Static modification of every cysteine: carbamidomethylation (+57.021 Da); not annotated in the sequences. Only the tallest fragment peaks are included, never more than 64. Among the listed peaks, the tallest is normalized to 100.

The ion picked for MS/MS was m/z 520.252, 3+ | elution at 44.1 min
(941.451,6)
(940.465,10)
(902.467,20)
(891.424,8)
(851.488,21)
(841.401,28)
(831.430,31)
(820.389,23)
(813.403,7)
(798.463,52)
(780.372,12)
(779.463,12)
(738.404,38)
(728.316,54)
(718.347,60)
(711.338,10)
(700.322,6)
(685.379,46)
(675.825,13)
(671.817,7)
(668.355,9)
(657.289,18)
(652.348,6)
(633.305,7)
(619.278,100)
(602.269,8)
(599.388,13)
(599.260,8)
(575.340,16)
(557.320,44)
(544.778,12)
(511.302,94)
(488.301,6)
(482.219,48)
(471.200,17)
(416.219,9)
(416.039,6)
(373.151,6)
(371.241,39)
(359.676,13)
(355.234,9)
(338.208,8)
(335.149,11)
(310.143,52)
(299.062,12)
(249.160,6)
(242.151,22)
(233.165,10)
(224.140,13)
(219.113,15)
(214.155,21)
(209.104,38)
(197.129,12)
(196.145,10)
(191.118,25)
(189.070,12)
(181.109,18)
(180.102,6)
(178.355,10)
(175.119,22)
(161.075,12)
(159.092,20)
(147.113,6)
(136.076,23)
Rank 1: HAFDWALVHFCR [secure, 99%]
PTMs: only the fixed ones
Elemental formula: C73H99N21O16S
Explained intensity: 48%
Cleavages seen: 10 of 11
Observed mass: 1557.734 Da
Stretches of unproven order: F3-D4
What each peak is: 175.119 y1, 335.149 y2, 482.219 y3, 619.278 y4, 310.143 y4++, 718.347 y5, 359.676 y5++, 831.430 y6, 416.219 y6++, 902.467 y7, 544.778 y8++, 675.825 y10++, 711.338 y11++, 209.104 b2, 471.200 b4, 728.316 b6, 841.401 b7, 940.465 b8, 181.109 a2, 700.322 a6, 813.403 a7, 191.118 internal AF-CO, 219.113 internal AF, 373.151 internal DWA, 159.092 immonium W
Probable second peptide in the scan: QLIQWPVR [z=2] - 242.151 b2, 355.234 b3, 371.241 y3, 557.320 y4, 685.379 y5, 798.463 y6

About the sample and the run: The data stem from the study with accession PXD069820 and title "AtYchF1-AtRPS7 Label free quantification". Source organism: Arabidopsis thaliana. Experimental condition: material: whole seedlings; time: 11 days old. The digestion used trypsin. Note that the data were acquired on Orbitrap Fusion Lumos with HCD fragmentation.